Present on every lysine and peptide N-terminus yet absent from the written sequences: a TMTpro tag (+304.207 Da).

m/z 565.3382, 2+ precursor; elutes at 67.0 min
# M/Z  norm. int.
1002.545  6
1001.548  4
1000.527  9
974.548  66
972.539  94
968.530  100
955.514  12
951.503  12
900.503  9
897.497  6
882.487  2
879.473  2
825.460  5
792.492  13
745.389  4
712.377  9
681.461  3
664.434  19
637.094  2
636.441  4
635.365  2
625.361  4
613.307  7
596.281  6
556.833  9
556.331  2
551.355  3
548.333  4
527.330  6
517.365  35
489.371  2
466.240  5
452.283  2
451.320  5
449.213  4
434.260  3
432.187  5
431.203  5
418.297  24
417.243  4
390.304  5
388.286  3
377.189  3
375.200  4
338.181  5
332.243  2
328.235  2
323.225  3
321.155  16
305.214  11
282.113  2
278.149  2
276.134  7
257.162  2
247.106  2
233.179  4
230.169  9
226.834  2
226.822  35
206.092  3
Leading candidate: IVFAGYR
Estimated confidence: 0.95
PTMs: only the fixed ones; Elemental formula: C48[13C]7H85N11[15N]2O12; Precursor mass error: +0.2 ppm; Intensity explained: 29%; Cleavages seen: 4 of 6; Neutral mass: 1128.662 Da
Fragment assignments: 276.134 internal FAG | 305.214 tag ion | 321.155 y2-NH3 | 338.181 y2 | 375.200 internal VFAG | 377.189 y3-H2O | 390.304 a1 | 418.297 b1 | 449.213 y4-NH3 | 466.240 y4 | 489.371 a2 | 517.365 b2 | 556.331 p-H2O(2+) | 596.281 y5-NH3 | 613.307 y5 | 636.441 a3 | 664.434 b3 | 712.377 y6 | 792.492 b5

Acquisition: Enzyme used for proteolysis: trypsin. Acquisition was done on Orbitrap Fusion Lumos.